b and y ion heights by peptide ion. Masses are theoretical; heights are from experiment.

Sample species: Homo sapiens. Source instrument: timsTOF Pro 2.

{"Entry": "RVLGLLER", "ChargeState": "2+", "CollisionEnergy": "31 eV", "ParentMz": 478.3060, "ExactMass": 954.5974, "peakList": {"799.504": [100, "y7"], "539.366": [94, "b5"], "587.351": [64, "y5"], "700.435": [51, "y6"], "530.330": [44, "y4"], "781.493": [40, "b7"], "652.450": [22, "b6"]}}

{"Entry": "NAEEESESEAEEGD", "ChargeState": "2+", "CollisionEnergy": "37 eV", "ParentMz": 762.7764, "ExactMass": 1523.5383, "peakList": {"315.130": [100, "b3"], "1205.444": [97, "b11"], "520.189": [95, "y5"], "789.290": [85, "b7"], "1076.401": [64, "b10"], "444.173": [62, "b4"], "876.322": [62, "b8"], "320.109": [60, "y3"], "449.151": [59, "y4"], "865.306": [46, "y8"], "660.247": [45, "b6"], "1005.364": [44, "b9"], "649.231": [42, "y6"], "1081.380": [42, "y10"], "736.263": [37, "y7"], "1334.487": [29, "b12"], "573.215": [18, "b5"], "952.338": [11, "y9"]}}

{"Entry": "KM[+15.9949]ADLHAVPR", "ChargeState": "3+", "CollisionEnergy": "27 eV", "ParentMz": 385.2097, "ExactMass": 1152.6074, "peakList": {"579.336": [100, "y5"], "575.286": [74, "b5"], "392.195": [44, "b7(2+)"], "272.172": [38, "y2"], "442.277": [38, "y4"], "371.240": [34, "y3"], "878.484": [27, "y8"], "290.172": [25, "y5(2+)"], "807.447": [21, "y7"], "346.714": [13, "y6(2+)"], "712.345": [5, "b6"]}}